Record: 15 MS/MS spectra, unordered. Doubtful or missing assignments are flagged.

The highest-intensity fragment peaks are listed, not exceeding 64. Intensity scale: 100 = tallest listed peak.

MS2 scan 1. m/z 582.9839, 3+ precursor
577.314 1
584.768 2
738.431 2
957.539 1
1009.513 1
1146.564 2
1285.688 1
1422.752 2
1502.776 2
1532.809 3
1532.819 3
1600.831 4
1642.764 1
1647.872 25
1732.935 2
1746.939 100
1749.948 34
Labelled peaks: y6 738.431, y10 1285.688, y11 1422.752, y13 1647.872, b8 1009.513, b9 1146.564, b13 1600.831, y12-H2O 1532.809, parent-NH3+++ 577.314, parent 1746.939
Candidate: VPQHK(hib)DFAHMPLLK 35%

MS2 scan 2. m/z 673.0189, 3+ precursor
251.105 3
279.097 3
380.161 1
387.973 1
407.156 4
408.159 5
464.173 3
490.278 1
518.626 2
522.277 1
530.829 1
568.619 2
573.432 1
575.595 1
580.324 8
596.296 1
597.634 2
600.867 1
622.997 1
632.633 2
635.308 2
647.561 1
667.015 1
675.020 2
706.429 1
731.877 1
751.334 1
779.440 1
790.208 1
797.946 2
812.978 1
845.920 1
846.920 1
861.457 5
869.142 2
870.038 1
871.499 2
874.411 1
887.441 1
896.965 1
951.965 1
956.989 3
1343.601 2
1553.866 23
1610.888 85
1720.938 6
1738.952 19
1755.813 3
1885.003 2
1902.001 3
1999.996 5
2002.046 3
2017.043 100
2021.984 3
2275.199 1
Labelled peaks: no ion series assigned
Candidate: none found

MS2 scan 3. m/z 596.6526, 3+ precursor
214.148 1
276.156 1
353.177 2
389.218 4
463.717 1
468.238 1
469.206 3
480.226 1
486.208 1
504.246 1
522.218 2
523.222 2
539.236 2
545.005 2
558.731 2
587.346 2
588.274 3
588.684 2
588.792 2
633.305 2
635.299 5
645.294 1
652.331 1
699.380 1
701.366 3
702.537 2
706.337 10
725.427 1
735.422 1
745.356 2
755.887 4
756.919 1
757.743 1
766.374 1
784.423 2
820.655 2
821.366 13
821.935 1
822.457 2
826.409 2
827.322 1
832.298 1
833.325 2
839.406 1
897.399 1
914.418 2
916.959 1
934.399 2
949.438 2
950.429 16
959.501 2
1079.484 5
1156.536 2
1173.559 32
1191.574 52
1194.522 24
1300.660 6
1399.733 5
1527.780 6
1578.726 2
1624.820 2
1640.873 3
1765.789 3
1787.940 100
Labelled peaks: y11 1300.660, y12 1399.733, y13 1527.780, y14 1640.873, b3 389.218, y13-NH3++ 755.887, parent 1787.940
Candidate: FLQVHASSGHKYSLK(hib) 25%; FLQVHASSGHK(hib)YSLK 15%

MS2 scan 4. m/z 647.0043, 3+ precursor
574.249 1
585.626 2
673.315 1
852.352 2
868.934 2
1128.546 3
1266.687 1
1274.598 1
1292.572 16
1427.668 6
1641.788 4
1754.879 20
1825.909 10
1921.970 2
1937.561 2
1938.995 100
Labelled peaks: y6 673.315, y12 1427.668, y13 1641.788, y14 1754.879, y14+++ 585.626, y15 1825.909, b10 1266.687, y14-H2O++ 868.934, parent 1938.995
Candidate: LALK(hib)YHPDKNPNEGEK 30%; LALKYHPDK(hib)NPNEGEK 5%

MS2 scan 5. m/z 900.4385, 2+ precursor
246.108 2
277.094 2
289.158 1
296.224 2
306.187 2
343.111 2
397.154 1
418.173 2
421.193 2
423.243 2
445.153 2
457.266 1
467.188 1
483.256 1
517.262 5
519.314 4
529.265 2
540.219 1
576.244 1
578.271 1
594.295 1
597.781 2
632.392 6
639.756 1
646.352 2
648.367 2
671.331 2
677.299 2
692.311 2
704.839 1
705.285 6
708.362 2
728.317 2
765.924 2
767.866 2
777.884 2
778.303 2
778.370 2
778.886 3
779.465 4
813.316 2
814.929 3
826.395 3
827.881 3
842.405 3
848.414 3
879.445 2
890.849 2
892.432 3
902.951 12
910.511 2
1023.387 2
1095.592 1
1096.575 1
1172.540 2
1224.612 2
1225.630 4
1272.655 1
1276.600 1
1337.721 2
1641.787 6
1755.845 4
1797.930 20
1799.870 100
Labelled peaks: y4 519.314, y5 632.392, y6 779.465, y7 910.511, y9 1095.592, y10 1224.612, y11 1337.721, y13++ 777.884, y14 1641.787, b3 246.108, b6 576.244, b7 705.285, y15-NH3++ 848.414, b5-H2O 445.153, parent 1799.870
Candidate: SASGC(cam)LEGQMFLK(hib)TGK 70%; SASGC(cam)LEGQMFLKTGK(hib) 20%

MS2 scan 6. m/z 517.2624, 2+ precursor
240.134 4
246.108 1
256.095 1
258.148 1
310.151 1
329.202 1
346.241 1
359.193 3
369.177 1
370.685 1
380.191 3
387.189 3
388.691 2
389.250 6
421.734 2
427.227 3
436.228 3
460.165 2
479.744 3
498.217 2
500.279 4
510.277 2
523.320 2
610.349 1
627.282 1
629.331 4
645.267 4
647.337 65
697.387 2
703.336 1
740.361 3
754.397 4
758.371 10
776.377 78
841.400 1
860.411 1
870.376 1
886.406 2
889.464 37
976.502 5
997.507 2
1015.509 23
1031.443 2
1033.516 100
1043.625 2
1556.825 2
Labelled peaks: y2 389.250, y4 647.337, y5 776.377, y5++ 388.691, y6 889.464, y7 976.502, b3 258.148, b4 387.189, b6 645.267, y3-H2O 500.279, y4-H2O 629.331, y5-H2O 758.371, y6-H2O++ 436.228, y7-H2O++ 479.744, b3-H2O 240.134, b4-H2O 369.177, b5-H2O 498.217, b7-H2O 841.400, a4 359.193, parent 1033.516
Candidate: GSLEEEK(hib)R 90%

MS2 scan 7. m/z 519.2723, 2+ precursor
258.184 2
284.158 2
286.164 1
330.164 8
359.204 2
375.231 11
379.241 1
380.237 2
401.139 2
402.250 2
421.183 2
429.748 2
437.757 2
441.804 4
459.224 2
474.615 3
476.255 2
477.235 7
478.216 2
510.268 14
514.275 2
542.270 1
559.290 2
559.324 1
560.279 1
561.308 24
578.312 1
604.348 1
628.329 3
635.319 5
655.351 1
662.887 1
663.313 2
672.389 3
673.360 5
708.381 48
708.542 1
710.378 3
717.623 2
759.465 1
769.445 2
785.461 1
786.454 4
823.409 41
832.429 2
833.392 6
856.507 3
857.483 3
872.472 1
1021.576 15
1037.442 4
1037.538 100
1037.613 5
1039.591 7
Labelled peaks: y3 375.231, y4 561.308, y5 708.381, y6 823.409, b2 330.164, b3 477.235, b4 663.313, b3-H2O 459.224, a4 635.319, parent-H2O++ 510.268, parent 1037.538, int FWS 421.183
Candidate: K(hib)DFWSIR 90%

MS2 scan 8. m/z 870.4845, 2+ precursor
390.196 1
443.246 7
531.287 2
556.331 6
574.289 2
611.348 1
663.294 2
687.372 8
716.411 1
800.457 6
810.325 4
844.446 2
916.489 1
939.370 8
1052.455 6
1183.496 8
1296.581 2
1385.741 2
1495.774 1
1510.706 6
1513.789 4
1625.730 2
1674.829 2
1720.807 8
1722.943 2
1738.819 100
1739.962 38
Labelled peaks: y4 531.287, y7 844.446, y11 1385.741, y12 1513.789, b5 611.348, y12-H2O 1495.774, parent 1739.962
Candidate: IIQQQK(hib)AELANIER 40%

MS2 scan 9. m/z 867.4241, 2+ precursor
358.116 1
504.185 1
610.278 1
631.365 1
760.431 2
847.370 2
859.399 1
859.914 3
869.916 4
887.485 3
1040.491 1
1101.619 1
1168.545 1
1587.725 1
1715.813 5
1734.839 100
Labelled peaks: y5 631.365, y7 887.485, y8 1101.619, b4 504.185, b6 847.370, b12 1587.725, b3-H2O 358.116
Candidate: C(cam)SQQEK(hib)QQLELEK 40%

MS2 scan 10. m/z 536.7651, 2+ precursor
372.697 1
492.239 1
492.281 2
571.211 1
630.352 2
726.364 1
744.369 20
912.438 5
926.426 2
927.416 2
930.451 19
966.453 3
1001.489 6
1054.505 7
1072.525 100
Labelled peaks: y3 492.281, y5 744.369, y6 930.451, y7 1001.489, b7 926.426, y5-H2O 726.364, y6-H2O 912.438, y7-H2O++ 492.239, parent 1072.525
Candidate: AAWDHMK(hib)K 85%

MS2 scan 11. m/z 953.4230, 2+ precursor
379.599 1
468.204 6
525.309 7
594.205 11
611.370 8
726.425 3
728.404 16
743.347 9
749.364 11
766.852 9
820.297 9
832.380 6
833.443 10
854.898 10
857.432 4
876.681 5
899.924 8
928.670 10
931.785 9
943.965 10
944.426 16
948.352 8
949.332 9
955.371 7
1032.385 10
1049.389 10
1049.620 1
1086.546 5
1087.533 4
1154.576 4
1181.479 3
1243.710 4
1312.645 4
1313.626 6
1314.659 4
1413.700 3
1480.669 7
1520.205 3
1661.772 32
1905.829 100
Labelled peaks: y5 728.404, y6 857.432, y8 1086.546, y10 1312.645, y13 1661.772, b5 594.205, b7 820.297, b8 948.352, b9 1049.389, b9-NH3 1032.385, parent-H2O++ 944.426, parent 1905.829
Candidate: DEFDSPEQTEGFYK(hib)K 35%

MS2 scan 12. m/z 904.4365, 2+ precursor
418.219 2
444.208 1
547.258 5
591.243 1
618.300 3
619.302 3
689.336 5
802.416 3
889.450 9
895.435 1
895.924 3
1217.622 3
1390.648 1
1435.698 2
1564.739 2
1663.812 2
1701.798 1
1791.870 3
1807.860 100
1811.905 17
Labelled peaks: y3 418.219, y4 547.258, y5 618.300, y6 689.336, y7 802.416, y8 889.450, y10 1217.622, y12 1435.698, y13 1564.739, y14 1663.812, b5 444.208, b6 591.243, b13 1390.648, parent-H2O++ 895.435, parent-NH3++ 895.924, parent 1807.860
Candidate: SGVEAM(ox)NK(hib)SLAAEWGR 90%

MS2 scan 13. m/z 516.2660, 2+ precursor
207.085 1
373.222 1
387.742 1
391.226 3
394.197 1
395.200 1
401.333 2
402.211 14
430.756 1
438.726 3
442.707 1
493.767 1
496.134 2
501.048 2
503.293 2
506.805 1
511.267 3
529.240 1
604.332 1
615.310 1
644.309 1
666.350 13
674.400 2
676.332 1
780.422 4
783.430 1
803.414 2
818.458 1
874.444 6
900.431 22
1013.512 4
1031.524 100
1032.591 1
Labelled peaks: y3 503.293, y4 666.350, y5 803.414, y5++ 402.211, b4 529.240, parent 1031.524
Candidate: EVHYK(hib)NR 90%

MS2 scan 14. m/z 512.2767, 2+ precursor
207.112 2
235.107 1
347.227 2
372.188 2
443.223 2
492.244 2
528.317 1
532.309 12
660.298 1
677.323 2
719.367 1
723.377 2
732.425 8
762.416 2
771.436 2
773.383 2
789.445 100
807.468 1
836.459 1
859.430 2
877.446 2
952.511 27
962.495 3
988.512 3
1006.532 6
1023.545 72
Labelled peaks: y3 347.227, y5 532.309, y6 732.425, y7 789.445, y8 952.511, b2 235.107, b4 492.244, b6 677.323, b8 877.446, y7-H2O 771.436, b6-NH3 660.298, b7-NH3 773.383, b8-H2O 859.430, a2 207.112, parent 1023.545, int GK(lac)N 372.188, int GK(lac)NA 443.223
Candidate: AYGK(lac)NALSK 90%

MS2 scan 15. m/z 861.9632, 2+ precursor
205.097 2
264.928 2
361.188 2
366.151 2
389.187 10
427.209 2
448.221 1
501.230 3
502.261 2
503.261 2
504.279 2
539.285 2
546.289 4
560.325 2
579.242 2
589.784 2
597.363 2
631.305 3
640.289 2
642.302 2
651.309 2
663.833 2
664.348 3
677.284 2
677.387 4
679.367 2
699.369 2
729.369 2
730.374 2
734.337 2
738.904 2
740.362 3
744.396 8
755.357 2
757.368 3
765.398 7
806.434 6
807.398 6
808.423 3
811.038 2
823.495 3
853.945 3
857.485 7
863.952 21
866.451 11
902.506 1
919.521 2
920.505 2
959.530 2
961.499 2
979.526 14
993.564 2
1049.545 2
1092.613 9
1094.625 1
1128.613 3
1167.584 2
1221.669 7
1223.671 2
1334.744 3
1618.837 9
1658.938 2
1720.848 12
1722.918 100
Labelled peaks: y5 664.348, y6 765.398, y7 866.451, y8 979.526, y9 1092.613, y10 1221.669, y11 1334.744, b3 389.187, b4 502.261, b5 631.305, b6 744.396, b7 857.485, a3 361.188, parent 1722.918
Candidate: M(ox)QLLEIITTDK(hib)TSK 50%; M(ox)QLLEIITTDKTSK(hib) 40%

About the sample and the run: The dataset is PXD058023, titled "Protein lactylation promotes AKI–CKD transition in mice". Species: Mus musculus. Enzyme: trypsin. The peptides were measured on timsTOF Pro. These are deconvoluted peaks, so an ion of higher charge, the precursor included, can appear at its 1+ m/z.